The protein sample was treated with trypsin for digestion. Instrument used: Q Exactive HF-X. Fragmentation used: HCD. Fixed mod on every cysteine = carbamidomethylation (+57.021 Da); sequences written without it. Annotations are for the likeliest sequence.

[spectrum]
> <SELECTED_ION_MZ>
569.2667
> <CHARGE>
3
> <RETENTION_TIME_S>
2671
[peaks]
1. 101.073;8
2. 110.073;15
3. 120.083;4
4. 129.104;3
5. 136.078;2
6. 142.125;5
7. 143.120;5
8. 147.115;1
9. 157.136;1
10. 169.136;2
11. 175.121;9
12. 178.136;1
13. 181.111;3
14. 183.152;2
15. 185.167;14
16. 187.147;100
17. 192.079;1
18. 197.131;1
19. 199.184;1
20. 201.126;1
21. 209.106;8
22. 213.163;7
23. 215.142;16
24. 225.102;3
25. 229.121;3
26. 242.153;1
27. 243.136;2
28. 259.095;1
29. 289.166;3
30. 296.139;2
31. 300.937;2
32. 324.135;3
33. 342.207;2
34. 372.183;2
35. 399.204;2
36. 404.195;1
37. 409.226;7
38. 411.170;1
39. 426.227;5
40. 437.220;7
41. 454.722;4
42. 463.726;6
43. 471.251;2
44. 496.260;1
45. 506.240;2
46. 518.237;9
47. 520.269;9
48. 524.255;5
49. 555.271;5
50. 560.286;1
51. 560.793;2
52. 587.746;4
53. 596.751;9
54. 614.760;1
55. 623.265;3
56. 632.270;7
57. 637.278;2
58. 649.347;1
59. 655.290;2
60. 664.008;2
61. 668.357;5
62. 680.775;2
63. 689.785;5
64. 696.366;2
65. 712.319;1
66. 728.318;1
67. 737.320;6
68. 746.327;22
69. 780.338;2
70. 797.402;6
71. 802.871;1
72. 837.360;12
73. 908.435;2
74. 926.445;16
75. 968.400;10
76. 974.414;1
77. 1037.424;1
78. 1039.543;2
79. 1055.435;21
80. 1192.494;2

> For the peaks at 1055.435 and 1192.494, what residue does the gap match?
Here the gap is 137.059, a match for histidine (H) with its residue mass of 137.059.

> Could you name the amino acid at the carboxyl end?
R = arginine.

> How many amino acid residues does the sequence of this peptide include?
The peptide has 15 residues.

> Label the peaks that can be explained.
175.121 → y1
404.195 → y3
518.237 → y4
780.338 → y6
837.360 → y7
968.400 → y8
1055.435 → y9
1192.494 → y10
596.751 → y10²⁺
632.270 → y11²⁺
689.785 → y12²⁺
746.327 → y13²⁺
802.871 → y14²⁺
215.142 → b2
926.445 → b9
463.726 → b9²⁺
1037.424 → y9-H2O
587.746 → y10-H2O²⁺
623.265 → y11-H2O²⁺
680.775 → y12-H2O²⁺
737.320 → y13-H2O²⁺
197.131 → b2-H2O
908.435 → b9-H2O
454.722 → b9-H2O²⁺
187.147 → a2
181.111 → AH-CO internal
201.126 → LD-CO internal
209.106 → AH internal
225.102 → HS internal
229.121 → LD internal
296.139 → AHS internal
324.135 → DAH internal
342.207 → ILD internal
411.170 → DAHS internal
437.220 → LDAH internal
110.073 → imm H
120.083 → imm F

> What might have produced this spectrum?
TILDAHSMGFDNNDR
ID confidence: 0.99

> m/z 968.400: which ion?
It is y8 at m/z 968.400: the last 8 residues (MGFDNNDR), charge 1+.

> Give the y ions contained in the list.
y1, y3, y4, y6, y7, y8, y9, y10, y11, y12, y13 and y14.

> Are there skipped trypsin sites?
No.

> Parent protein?
Oleate hydratase (RAK27_11635, A0AAW9K542, Carnobacterium maltaromaticum), residues 159 to 173.